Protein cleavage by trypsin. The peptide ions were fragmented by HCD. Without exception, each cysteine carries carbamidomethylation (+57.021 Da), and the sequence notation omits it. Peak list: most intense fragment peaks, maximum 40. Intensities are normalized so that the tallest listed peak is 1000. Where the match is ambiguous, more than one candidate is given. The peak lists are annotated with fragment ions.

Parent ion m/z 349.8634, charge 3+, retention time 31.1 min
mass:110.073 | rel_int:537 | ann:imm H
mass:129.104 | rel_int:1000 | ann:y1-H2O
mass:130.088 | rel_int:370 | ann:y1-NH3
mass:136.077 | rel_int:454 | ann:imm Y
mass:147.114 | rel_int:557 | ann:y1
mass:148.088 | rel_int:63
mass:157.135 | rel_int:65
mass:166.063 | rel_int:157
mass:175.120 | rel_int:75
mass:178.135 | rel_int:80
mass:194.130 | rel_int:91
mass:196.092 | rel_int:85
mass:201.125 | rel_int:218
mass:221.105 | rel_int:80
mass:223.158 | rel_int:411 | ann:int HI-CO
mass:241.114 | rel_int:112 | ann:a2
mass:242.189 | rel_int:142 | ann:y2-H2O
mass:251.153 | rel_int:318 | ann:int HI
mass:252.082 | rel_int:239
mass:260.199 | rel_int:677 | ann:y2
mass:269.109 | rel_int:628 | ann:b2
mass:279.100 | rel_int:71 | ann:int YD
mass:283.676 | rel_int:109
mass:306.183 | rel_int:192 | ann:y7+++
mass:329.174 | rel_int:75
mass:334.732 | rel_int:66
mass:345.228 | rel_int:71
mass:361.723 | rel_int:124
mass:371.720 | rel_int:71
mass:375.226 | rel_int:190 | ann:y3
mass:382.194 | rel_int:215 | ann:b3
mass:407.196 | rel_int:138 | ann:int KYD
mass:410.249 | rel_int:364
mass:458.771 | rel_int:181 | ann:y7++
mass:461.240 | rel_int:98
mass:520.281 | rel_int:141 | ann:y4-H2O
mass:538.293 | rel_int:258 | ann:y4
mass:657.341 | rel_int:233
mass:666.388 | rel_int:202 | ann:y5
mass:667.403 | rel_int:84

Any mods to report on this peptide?
Negative.

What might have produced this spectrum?
1. MHIKYDLK	0.99